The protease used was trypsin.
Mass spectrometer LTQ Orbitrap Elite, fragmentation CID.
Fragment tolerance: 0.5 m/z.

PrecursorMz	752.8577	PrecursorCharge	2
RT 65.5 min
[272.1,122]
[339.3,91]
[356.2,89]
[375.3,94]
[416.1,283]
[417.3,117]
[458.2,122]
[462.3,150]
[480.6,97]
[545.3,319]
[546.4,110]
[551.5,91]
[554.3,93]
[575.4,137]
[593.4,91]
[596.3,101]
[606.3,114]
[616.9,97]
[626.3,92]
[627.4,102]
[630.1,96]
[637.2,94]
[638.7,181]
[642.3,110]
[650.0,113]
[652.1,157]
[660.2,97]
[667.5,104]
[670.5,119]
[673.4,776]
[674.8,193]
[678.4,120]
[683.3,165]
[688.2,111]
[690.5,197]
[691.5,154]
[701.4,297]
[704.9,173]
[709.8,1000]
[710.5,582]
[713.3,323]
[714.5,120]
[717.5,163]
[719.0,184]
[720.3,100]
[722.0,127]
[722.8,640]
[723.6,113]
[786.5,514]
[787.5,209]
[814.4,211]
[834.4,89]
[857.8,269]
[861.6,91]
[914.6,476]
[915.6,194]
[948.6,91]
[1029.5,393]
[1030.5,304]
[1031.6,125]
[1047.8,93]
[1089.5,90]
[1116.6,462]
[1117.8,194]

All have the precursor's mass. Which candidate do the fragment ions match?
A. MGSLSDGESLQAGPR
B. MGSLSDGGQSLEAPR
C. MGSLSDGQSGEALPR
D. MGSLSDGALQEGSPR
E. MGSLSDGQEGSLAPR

Answer: D

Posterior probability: 99%
Annotated peaks: 673.4 y6, 786.5 y7, 914.6 y9, 1116.6 y11, 1029.5 y10, 545.3 y5, 1030.5 y10 iso1, 416.1 y4, 814.4 b9-H2O, 787.5 y7 iso1, 915.6 y9 iso1, 1117.8 y11 iso1, 272.1 y2, 458.2 b5-H2O, 546.4 y5 iso1, 1089.5 b11